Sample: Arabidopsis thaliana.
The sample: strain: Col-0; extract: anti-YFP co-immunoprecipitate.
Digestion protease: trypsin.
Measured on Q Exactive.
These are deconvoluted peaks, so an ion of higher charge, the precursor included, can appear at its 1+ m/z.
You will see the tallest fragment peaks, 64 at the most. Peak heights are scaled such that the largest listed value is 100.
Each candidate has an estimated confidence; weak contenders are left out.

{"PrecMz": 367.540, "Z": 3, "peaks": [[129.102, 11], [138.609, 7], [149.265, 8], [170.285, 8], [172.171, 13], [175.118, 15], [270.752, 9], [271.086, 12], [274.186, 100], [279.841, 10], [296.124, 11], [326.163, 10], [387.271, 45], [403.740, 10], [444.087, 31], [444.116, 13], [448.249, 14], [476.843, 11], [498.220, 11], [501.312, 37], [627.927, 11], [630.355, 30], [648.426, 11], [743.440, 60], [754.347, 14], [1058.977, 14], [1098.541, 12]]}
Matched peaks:
m/z 175.118: y1
m/z 274.186: y2
m/z 387.271: y3
m/z 501.312: y4
m/z 630.355: y5
m/z 743.440: y6
Rank 1: NDKIENIVR
Confidence: 0.99
From protein: Protein TIC 214 (TIC214, P56785); Observed mass: 1099.598 Da